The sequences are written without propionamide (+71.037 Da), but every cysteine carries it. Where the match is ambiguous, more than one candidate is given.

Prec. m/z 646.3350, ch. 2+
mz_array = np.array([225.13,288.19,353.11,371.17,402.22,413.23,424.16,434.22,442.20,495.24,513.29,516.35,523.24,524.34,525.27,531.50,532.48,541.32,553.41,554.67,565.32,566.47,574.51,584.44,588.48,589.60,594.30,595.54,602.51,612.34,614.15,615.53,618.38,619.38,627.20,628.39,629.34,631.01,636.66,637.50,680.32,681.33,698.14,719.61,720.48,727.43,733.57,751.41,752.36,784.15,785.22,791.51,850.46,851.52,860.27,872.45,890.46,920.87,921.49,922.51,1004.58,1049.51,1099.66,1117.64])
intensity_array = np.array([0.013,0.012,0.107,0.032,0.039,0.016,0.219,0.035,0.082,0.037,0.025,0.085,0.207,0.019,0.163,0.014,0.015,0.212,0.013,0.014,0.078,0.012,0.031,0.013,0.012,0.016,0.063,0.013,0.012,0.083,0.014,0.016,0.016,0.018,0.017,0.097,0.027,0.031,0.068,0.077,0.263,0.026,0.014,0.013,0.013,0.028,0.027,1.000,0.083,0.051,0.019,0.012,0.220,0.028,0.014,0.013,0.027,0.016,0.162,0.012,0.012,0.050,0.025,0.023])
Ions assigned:
mz,ion
353.11,b3-H2O
371.17,b3
402.22,y3
424.16,b4-H2O
442.20,b4
513.29,a5
516.35,y9-H2O²⁺
523.24,b5-H2O
525.27,y9²⁺
541.32,b5
565.32,y4
566.47,y4+i
594.30,b6-H2O
612.34,b6
637.50,precursor-H2O²⁺
680.32,y5
681.33,y5+i
727.43,b7
751.41,y6
752.36,y6+i
850.46,y7
851.52,y7+i
890.46,b8
921.49,y8
922.51,y8+i
1049.51,y9
1099.66,b10-H2O
1117.64,b10
Peptide: EIQAVADYNIR
Confidence: confident
Close rivals: none
Formula: C56H90N16O19
Calculated mass: 1290.6568 Da
Intensity explained: 81%
Bonds covered: 8 of 10
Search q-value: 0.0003
Residues whose order the peaks leave open: E1-I2, N9-I10

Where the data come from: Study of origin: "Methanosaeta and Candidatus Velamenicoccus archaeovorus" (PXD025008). Sample details: run type: fraction series; organism: Methanosaeta and Candidatus Velamenicoccus archaeovorus (enrichment culture); material: cells; medium: methanogenic medium with limonene as carbon source; extract: 10 000 S pellet (10kS cells); fraction: gel slice 10. Peptides were produced with trypsin as the protease. Fragmentation was carried out by CID, with LTQ Orbitrap Velos as the instrument. Fragment tolerance: 0.5 m/z.